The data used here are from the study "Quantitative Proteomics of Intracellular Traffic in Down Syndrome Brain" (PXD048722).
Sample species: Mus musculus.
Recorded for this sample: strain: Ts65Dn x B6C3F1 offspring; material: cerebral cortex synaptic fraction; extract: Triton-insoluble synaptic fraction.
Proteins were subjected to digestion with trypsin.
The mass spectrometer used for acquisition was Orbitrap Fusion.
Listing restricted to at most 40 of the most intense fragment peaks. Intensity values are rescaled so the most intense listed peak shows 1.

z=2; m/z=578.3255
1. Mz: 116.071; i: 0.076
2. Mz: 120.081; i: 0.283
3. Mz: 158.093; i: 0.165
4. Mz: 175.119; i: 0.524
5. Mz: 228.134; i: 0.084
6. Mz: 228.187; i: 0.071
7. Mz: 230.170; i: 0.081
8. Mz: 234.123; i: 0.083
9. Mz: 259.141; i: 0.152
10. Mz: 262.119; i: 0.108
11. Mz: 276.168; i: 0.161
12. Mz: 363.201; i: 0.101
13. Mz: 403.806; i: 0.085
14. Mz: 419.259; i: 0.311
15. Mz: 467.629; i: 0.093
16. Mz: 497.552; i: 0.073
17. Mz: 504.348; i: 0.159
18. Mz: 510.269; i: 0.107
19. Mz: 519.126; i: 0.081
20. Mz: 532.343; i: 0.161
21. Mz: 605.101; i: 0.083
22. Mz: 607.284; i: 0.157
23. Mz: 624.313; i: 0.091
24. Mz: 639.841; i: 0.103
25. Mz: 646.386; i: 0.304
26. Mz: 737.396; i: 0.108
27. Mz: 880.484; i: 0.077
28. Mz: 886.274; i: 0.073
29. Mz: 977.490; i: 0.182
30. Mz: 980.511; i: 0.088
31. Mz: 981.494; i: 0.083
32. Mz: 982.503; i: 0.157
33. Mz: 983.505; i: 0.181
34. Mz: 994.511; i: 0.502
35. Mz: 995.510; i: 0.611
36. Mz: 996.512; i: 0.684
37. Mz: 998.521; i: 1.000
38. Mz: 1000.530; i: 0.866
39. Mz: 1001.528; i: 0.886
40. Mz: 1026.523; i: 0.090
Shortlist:
* (tmtpro)-NLNFSTR: very high, 99%
Modifications: a TMTpro tag on the N-terminus | Elemental formula: C44[13C]7H83N13[15N]2O15 | Monoisotopic mass: 1154.6369 Da | Mass error: -0.4 ppm | Share of listed intensity explained: 31% | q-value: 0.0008 | Source protein: Neuronal cell adhesion molecule (Nrcam, Q810U4) | Location: 1011-1017 | Measured neutral mass: 1154.636 Da | Order not shown by the fragments: none
Peak annotations: imm F (120.081), y1-NH3 (158.093), y1 (175.119), y2-NH3 (259.141), y2 (276.168), y3 (363.201), b1 (419.259), a2 (504.348), y4 (510.269), b2 (532.343), y5-NH3 (607.284), y5 (624.313), b3 (646.386), y6 (737.396), b5 (880.484)